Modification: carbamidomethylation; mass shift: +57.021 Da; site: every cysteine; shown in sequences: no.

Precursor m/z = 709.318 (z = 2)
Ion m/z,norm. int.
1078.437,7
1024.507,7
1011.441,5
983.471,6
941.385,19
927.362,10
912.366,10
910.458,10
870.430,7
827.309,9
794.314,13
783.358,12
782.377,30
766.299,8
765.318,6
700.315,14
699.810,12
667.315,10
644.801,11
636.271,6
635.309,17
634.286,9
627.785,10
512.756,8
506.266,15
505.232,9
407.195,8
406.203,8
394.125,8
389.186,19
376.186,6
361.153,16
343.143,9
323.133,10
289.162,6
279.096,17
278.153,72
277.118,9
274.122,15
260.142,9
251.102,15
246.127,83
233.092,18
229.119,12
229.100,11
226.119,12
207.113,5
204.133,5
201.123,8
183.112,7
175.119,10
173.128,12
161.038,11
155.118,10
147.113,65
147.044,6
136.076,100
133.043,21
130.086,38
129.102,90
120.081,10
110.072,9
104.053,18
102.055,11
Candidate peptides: {"YDDNKFEVEMK": "99%"}
Cleavages seen: 10 of 10; Protein match: Apolipoprotein B-100 (apoba, A0A1S3SQ44); Position in protein: 1150-1160; Order not fixed by the main ion series: none
What each peak is:
102.055 Imm-E
104.053 Imm-M
120.081 Imm-F
129.102 y1-H2O
130.086 y1-NH3
136.076 Imm-Y
147.113 y1
201.123 int. EV-CO
229.119 int. EV
251.102 a2
260.142 y2-H2O
277.118 int. FE
278.153 y2
279.096 b2
376.186 int. FEV
389.186 y3-H2O
394.125 b3
407.195 y3
505.232 int. FEVE
506.266 y4
512.756 y8^2
627.785 y10^2
635.309 y5
636.271 b5
700.315 parent-H2O^2
765.318 b6-H2O
766.299 b6-NH3
782.377 y6
910.458 y7
912.366 b7
1011.441 b8
1024.507 y8

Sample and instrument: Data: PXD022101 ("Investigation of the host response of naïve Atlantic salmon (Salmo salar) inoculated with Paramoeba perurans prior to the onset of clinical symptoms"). The sample was obtained from Salmo salar. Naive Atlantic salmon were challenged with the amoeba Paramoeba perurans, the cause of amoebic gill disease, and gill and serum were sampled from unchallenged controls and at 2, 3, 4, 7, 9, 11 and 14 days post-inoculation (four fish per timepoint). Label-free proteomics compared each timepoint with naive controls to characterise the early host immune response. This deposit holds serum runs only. Experimental condition: material: blood serum. The protease used was trypsin. MS/MS on Q Exactive, fragmentation by HCD.